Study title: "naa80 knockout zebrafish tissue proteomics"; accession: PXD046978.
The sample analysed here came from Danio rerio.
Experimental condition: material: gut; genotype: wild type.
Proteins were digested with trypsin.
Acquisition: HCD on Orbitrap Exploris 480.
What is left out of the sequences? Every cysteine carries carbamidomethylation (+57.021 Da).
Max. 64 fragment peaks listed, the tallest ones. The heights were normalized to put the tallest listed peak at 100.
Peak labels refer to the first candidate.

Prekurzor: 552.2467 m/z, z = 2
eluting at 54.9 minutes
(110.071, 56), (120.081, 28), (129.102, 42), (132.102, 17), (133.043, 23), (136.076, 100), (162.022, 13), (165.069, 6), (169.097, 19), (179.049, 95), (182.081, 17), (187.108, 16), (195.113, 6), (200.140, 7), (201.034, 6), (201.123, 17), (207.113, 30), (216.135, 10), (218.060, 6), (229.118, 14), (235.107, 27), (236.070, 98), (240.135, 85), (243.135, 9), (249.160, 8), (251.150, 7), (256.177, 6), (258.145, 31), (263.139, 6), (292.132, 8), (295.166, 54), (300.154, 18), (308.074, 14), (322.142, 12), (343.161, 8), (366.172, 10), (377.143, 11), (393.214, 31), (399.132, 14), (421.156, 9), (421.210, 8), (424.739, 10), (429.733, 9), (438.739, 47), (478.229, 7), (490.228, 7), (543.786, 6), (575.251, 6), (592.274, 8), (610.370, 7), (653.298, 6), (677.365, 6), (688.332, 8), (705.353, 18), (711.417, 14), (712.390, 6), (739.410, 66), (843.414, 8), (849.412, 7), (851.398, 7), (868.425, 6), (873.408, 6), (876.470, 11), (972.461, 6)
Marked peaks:
- immonium F, 120.081
- immonium C(cam), 133.043
- immonium Y, 136.076
- y1, 179.049
- b2, 216.135
- y2-H2O, 218.060
- y2, 236.070
- internal-DNL, 343.161
- y3, 399.132
- b4, 478.229
- internal-FDNL, 490.228
- b5-NH3, 575.251
- b5, 592.274
- a6, 677.365
- b6-NH3, 688.332
- b6, 705.353
- b7-NH3, 851.398
- b7, 868.425
Interpretation: SKFDNLYGC
Confidence: very strong, 98%
Other candidates: none in contention
PTMs: only the fixed ones; Mass error: +3.2 ppm; Share of listed intensity explained: 35%; Backbone bonds with an ion: 6 of 8; Specificity: one end was not made by the enzyme